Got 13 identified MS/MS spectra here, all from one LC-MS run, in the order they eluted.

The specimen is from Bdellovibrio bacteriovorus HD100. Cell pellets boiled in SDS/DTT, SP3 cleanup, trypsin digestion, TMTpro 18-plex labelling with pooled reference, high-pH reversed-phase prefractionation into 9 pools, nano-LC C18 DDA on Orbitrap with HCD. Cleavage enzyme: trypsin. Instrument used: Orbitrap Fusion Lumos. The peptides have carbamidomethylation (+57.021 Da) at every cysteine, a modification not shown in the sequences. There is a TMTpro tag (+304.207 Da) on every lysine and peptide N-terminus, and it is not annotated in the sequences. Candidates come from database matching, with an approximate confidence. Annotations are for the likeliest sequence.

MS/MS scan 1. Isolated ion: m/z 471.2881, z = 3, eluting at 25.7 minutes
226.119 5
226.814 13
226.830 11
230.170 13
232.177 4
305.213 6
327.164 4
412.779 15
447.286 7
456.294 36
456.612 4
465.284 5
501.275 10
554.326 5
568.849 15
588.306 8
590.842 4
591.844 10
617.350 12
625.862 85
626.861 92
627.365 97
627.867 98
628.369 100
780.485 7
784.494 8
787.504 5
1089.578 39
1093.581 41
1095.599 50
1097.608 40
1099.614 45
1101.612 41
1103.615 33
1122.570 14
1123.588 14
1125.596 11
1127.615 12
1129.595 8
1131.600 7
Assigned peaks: 501.275 (y4); 588.306 (y5 +S); 412.779 (b2(2+) +SK); 456.294 (b3(2+) +S); 568.849 (b5(2+) +PQ); 447.286 (b3-H2O(2+)); 465.284 (precursor-H2O(3+)); 305.213 (tag ion)
Candidates:
- SKSPQTR | 0.90

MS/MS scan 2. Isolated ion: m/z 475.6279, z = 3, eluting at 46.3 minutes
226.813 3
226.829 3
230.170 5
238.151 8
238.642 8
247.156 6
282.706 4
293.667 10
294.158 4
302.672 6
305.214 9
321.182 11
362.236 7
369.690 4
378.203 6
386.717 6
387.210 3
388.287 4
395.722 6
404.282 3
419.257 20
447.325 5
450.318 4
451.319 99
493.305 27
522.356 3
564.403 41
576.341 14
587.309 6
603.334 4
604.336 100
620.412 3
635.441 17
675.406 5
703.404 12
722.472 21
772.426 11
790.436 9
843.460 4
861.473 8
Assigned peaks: 451.319 (y1 +K); 564.403 (y2 +I); 282.706 (y2(2+)); 635.441 (y3 +A); 722.472 (y4 +S); 419.257 (b1 +N); 604.336 (b3 +GQ); 703.404 (b4 +V); 790.436 (b5 +S); 861.473 (b6 +A); 587.309 (b3-NH3); 772.426 (b5-H2O); 843.460 (b6-H2O); 576.341 (a3); 675.406 (a4); 305.214 (tag ion)
Candidates:
- NGQVSAIK | 0.99

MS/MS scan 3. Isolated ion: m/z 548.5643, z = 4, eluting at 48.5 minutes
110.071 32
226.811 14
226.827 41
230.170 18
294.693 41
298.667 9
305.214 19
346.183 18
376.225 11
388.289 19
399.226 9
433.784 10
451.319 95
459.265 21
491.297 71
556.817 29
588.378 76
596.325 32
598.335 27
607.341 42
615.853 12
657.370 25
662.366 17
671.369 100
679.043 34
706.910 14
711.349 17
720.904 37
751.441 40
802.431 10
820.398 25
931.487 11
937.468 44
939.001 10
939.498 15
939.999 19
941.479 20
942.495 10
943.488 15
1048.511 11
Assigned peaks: 451.319 (y1 +K); 588.378 (y2 +H); 294.693 (y2(2+)); 751.441 (y3 +Y); 376.225 (y3(2+)); 433.784 (b2(2+) +EK); 491.297 (b3(2+) +D); 556.817 (b4(2+) +M); 607.341 (b5(2+) +T); 671.369 (b6(2+) +Q); 720.904 (b7(2+) +V); 802.431 (b8(2+) +Y); 598.335 (b5-H2O(2+)); 662.366 (b6-H2O(2+)); 110.071 (imm(H)); 305.214 (tag ion)
Candidates:
- EKDMTQVYHK | 0.99

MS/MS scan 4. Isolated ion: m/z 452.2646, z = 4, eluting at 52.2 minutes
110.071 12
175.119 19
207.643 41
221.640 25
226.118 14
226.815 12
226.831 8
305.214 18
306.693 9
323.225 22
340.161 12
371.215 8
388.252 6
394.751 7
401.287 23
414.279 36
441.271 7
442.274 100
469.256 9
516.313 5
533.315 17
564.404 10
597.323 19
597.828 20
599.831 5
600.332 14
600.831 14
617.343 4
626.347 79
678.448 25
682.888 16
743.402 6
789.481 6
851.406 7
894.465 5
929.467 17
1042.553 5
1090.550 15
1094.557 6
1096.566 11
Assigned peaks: 175.119 (y1 +R); 533.315 (y6(2+)); 682.888 (y9(2+) +ADL); 442.274 (b1 +H); 221.640 (b1(2+)); 371.215 (b4(2+) +ADL); 414.279 (a1); 110.071 (imm(H)); 305.214 (tag ion)
Candidates:
- HADLDTEKIR | 0.90

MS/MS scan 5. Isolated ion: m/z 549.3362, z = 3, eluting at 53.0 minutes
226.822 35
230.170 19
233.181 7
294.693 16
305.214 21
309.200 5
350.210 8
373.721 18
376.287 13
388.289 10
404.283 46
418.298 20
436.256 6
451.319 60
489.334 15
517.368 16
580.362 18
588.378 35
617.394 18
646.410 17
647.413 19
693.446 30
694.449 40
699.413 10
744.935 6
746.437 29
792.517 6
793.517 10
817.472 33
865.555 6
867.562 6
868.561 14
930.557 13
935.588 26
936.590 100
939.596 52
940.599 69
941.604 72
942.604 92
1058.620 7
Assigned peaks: 451.319 (y1 +K); 588.378 (y2 +H); 294.693 (y2(2+)); 418.298 (b1 +I); 489.334 (b2 +A); 617.394 (b3 +Q); 746.437 (b4 +E); 817.472 (b5 +A); 930.557 (b6 +L); 1058.620 (b7 +Q); 699.413 (y3-NH3); 350.210 (y3-NH3(2+)); 305.214 (tag ion)
Candidates:
- IAQEALQHK | 0.99

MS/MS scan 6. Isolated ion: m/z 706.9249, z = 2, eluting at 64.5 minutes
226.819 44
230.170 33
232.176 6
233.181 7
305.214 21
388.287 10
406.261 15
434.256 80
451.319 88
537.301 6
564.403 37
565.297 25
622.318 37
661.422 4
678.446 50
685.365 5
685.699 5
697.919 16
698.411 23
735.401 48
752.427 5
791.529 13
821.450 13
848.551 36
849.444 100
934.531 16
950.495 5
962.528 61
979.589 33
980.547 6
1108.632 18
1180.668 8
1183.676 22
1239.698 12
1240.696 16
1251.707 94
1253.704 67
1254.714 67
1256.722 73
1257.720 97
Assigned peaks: 451.319 (y1 +K); 564.403 (y2 +I); 678.446 (y3 +N); 791.529 (y4 +L); 848.551 (y5 +G); 979.589 (y6 +M); 434.256 (b1 +E); 565.297 (b2 +M); 622.318 (b3 +G); 735.401 (b4 +L); 849.444 (b5 +N); 962.528 (b6 +I); 661.422 (y3-NH3); 406.261 (a1); 537.301 (a2); 821.450 (a5); 934.531 (a6); 697.919 (precursor-H2O(2+)); 698.411 (precursor-NH3(2+)); 305.214 (tag ion)
Candidates:
- EMGLNIK | 0.99

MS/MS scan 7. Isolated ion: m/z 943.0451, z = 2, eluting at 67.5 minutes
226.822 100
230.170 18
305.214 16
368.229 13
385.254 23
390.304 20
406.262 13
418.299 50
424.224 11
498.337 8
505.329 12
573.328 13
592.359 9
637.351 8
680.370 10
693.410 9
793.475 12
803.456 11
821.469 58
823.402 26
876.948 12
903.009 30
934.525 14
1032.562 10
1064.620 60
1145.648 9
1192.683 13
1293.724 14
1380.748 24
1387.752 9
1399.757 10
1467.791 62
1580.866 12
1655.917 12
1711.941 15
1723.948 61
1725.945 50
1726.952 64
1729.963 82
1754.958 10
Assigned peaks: 385.254 (y3 +PIR); 498.337 (y4 +I); 1064.620 (y9); 1192.683 (y10 +Q); 1293.724 (y11 +T); 1380.748 (y12 +S); 1467.791 (y13 +S); 418.299 (b1 +L); 505.329 (b2 +S); 592.359 (b3 +S); 693.410 (b4 +T); 821.469 (b5 +Q); 1032.562 (b7 +PN); 1145.648 (b8 +L); 1387.752 (b10 +QN); 368.229 (y3-NH3); 803.456 (b5-H2O); 1580.866 (b12-NH3); 390.304 (a1); 793.475 (a5); 934.525 (precursor-NH3(2+)); 680.370 (internal PNLQNI); 305.214 (tag ion)
Candidates:
- LSSTQPNLQNIPIR | 0.99

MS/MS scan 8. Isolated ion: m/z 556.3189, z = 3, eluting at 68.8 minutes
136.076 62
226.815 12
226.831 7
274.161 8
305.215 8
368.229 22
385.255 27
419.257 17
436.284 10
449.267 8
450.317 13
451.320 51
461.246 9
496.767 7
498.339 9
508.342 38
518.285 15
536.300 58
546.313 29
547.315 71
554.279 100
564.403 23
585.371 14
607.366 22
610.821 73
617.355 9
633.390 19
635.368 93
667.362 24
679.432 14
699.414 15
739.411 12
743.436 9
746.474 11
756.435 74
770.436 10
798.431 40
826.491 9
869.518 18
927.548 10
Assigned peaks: 385.255 (y3 +PIR); 498.339 (y4 +L); 585.371 (y5 +S); 699.414 (y6 +N); 756.435 (y7 +G); 869.518 (y8 +L); 449.267 (b2 +GS); 536.300 (b3 +S); 635.368 (b4 +V); 798.431 (b5 +Y); 368.229 (y3-NH3); 739.411 (y7-NH3); 518.285 (b3-H2O); 617.355 (b4-H2O); 770.436 (a5); 136.076 (imm(Y)); 305.215 (tag ion)
Candidates:
- GSSVYLGNSLPIR | 0.99

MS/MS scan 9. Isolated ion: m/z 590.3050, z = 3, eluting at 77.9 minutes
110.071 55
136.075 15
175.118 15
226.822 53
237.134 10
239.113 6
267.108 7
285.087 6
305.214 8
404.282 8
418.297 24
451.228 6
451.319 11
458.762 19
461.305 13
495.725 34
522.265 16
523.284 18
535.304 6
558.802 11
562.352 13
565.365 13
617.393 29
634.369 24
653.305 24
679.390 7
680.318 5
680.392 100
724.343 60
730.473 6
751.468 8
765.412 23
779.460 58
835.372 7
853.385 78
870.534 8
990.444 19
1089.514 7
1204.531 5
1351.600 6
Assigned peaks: 175.118 (y1 +R); 451.228 (y3 +FE); 522.265 (y4 +A); 653.305 (y5 +M); 724.343 (y6 +A); 853.385 (y7 +E); 990.444 (y8 +H); 495.725 (y8(2+)); 1089.514 (y9 +V); 1204.531 (y10 +D); 1351.600 (y11 +F); 418.297 (b1 +L); 565.365 (b2 +F); 680.392 (b3 +D); 779.460 (b4 +V); 458.762 (b5(2+) +H); 523.284 (b6(2+) +E); 558.802 (b7(2+) +A); 835.372 (y7-H2O); 751.468 (a4); 237.134 (internal VH); 239.113 (internal HE-CO); 267.108 (internal HE); 110.071 (imm(H)); 305.214 (tag ion)
Candidates:
- LFDVHEAMAFER | 0.99

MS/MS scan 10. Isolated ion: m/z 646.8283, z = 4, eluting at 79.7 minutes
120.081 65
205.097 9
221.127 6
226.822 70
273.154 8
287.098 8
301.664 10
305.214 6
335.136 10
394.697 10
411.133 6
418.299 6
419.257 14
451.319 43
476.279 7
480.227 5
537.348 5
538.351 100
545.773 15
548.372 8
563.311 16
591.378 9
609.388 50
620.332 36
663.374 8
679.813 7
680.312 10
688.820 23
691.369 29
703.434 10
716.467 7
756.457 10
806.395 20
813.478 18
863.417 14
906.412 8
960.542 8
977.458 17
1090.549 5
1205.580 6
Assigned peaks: 451.319 (y1 +K); 538.351 (y2 +S); 609.388 (y3 +A); 756.457 (y4 +F); 813.478 (y5 +G); 960.542 (y6 +F); 419.257 (b1 +N); 476.279 (b2 +G); 563.311 (b3 +S); 620.332 (b4 +G); 691.369 (b5 +A); 806.395 (b6 +D); 863.417 (b7 +G); 977.458 (b8 +N); 1090.549 (b9 +L); 1205.580 (b10 +D); 591.378 (y3-H2O); 663.374 (a5); 205.097 (internal GF); 287.098 (internal DGN); 120.081 (imm(F)); 305.214 (tag ion)
Candidates:
- NGSGADGNLDNGFTFGFASK | 0.99

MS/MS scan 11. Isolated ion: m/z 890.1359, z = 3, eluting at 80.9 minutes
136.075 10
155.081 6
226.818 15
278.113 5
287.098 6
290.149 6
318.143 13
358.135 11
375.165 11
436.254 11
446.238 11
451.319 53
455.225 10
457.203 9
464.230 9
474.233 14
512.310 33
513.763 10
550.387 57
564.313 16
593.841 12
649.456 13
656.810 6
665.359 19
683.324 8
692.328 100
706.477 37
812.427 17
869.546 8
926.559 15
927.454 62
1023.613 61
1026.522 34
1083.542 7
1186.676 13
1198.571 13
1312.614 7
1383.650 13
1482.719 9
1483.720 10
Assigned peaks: 451.319 (y1 +K); 550.387 (y2 +V); 649.456 (y3 +V); 706.477 (y4 +G); 869.546 (y5 +Y); 926.559 (y6 +G); 1023.613 (y7 +P); 512.310 (y7(2+)); 1186.676 (y8 +Y); 593.841 (y8(2+)); 436.254 (b1 +M); 564.313 (b2 +Q); 665.359 (b3 +T); 812.427 (b4 +F); 927.454 (b5 +D); 1026.522 (b6 +V); 1083.542 (b7 +G); 1198.571 (b8 +D); 1312.614 (b9 +N); 1383.650 (b10 +A); 1482.719 (b11 +V); 155.081 (internal PG); 278.113 (internal GYG); 287.098 (internal GDN); 318.143 (internal YPG); 358.135 (internal GDNA); 375.165 (internal PGYG); 474.233 (internal PGYGV); 136.075 (imm(Y)); 1483.720 (b11 13C)
Candidates:
- MQTFDVGDNAVYPGYGVVK | 0.99

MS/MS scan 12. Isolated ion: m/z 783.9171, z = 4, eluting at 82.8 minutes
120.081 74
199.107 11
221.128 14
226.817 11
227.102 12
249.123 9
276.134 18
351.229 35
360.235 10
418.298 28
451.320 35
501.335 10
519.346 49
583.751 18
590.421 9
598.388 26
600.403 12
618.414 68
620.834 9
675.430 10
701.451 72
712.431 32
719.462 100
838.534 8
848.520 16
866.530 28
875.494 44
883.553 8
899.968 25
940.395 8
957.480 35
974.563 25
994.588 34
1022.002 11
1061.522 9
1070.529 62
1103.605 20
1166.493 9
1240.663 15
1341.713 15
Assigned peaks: 451.320 (y1 +K); 598.388 (y2 +F); 712.431 (y3 +N); 875.494 (y4 +Y); 974.563 (y5 +V); 1103.605 (y6 +E); 1240.663 (y7 +H); 620.834 (y7(2+)); 1341.713 (y8 +T); 899.968 (y13(2+)); 418.298 (b1 +L); 519.346 (b2 +T); 618.414 (b3 +V); 719.462 (b4 +T); 866.530 (b5 +F); 994.588 (b6 +Q); 1061.522 (y16-NH3(2+)); 501.335 (b2-H2O); 600.403 (b3-H2O); 701.451 (b4-H2O); 848.520 (b5-H2O); 590.421 (a3); 838.534 (a5); 199.107 (internal PE-CO); 221.128 (internal TF-CO); 227.102 (internal PE); 249.123 (internal TF); 276.134 (internal FQ); 120.081 (imm(F))
Candidates:
- LTVTFQPENGGETITHEVYNFK | 0.99

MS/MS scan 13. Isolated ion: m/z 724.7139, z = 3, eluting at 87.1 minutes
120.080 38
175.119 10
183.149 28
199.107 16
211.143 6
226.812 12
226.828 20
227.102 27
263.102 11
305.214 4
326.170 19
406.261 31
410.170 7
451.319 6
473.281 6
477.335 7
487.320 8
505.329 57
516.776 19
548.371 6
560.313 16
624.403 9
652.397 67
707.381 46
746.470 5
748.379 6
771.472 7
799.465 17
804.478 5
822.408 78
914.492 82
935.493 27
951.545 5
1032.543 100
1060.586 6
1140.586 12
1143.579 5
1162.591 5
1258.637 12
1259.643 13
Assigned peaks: 175.119 (y1 +R); 473.281 (y4 +QAV); 560.313 (y5 +S); 707.381 (y6 +F); 822.408 (y7 +D); 935.493 (y8 +I); 1032.543 (y9 +P); 516.776 (y9(2+)); 1258.637 (y11 +PE); 406.261 (b1 +T); 505.329 (b2 +V); 652.397 (b3 +F); 799.465 (b4 +F); 914.492 (b5 +D); 1140.586 (b7 +PE); 1143.579 (y10-H2O); 487.320 (b2-H2O); 477.335 (a2); 624.403 (a3); 771.472 (a4); 183.149 (internal PI-CO); 199.107 (internal PE-CO); 211.143 (internal PI); 227.102 (internal PE); 263.102 (internal FD); 326.170 (internal PID); 410.170 (internal FFD); 120.080 (imm(F)); 305.214 (tag ion); 1259.643 (y11 13C)
Candidates:
- TVFFDPEPIDFSQAVR | 0.99